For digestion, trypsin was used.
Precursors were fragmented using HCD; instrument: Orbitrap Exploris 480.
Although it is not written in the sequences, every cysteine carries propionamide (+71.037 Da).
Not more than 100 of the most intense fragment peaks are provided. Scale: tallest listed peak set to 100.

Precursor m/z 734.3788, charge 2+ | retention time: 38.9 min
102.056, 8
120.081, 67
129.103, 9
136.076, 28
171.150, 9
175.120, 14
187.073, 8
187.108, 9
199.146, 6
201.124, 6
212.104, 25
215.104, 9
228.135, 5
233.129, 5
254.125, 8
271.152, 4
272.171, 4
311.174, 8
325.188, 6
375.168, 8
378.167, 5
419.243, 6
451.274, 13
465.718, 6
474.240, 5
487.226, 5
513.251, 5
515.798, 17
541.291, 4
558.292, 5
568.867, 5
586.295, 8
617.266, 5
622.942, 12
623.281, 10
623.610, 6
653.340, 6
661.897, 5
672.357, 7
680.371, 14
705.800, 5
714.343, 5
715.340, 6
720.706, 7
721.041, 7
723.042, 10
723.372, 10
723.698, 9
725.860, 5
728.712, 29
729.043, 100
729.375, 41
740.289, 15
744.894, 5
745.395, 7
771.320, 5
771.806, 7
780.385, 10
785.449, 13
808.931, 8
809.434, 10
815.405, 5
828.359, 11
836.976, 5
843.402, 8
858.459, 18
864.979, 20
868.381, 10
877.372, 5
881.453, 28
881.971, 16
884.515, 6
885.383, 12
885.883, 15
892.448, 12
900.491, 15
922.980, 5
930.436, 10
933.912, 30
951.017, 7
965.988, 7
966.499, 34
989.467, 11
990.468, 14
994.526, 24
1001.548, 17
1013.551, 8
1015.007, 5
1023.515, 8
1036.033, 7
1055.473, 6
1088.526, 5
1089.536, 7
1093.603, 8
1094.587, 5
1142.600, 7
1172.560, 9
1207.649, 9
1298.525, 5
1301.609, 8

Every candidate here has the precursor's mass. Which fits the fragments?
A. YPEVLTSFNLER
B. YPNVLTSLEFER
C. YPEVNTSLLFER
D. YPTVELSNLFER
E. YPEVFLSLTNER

B, namely YPNVLTSLEFER. Counting the matched b and y ions gives 2 for A, 8 for B, 2 for C, 2 for D and 2 for E.

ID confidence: 0.98
Peak assignments: 120.081 is Imm-F | 136.076 is Imm-Y | 881.453 is y7 | 994.526 is y8 | 175.120 is y1 | 780.385 is y6 | 1207.649 is y10 | 1093.603 is y9 | 375.168 is b3 | 102.056 is Imm-E | 233.129 is a2 | 474.240 is b4 | 725.860 is prec-NH3++
Looks chimeric with: NRSEVQESLEEVLNRFPR, charge 3, m/z 734.72; its peaks: 271.152 is b2 | 419.243 is y3 | 586.295 is b5 | 843.402 is b7 | 930.436 is b8 | 1172.560 is b10 | 1301.609 is b11